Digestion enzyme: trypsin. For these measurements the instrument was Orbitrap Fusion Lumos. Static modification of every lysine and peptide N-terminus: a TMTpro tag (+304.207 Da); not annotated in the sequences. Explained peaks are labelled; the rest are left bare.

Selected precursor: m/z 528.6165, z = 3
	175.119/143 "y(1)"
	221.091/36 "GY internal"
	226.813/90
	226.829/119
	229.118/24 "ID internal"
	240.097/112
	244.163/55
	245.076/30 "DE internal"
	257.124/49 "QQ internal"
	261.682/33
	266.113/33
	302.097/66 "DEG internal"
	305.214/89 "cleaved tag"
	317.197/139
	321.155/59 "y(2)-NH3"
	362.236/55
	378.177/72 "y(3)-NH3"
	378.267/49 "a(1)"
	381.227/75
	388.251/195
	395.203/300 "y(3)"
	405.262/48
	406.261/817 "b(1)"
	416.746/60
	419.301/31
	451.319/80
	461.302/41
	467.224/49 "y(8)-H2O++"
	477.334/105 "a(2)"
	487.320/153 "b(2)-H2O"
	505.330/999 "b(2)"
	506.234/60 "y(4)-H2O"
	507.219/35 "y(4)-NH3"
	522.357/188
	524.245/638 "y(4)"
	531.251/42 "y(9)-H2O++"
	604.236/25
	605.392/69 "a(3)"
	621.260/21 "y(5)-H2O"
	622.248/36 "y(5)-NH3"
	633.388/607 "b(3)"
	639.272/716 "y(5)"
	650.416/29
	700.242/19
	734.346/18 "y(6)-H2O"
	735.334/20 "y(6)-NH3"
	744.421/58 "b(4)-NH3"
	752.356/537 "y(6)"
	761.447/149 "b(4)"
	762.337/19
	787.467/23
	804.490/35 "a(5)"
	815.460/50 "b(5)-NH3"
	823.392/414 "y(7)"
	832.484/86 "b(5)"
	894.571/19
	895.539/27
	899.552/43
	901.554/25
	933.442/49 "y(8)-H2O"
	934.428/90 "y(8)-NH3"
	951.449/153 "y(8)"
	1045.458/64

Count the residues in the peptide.
It has 11 residues.

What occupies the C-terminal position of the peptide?
Arginine, i.e. R.

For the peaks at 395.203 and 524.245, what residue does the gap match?
That is a gap of 129.042, so it matches glutamate (E) (residue mass 129.043).

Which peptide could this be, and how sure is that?
TVQQAIDEGYR (confidence 99%)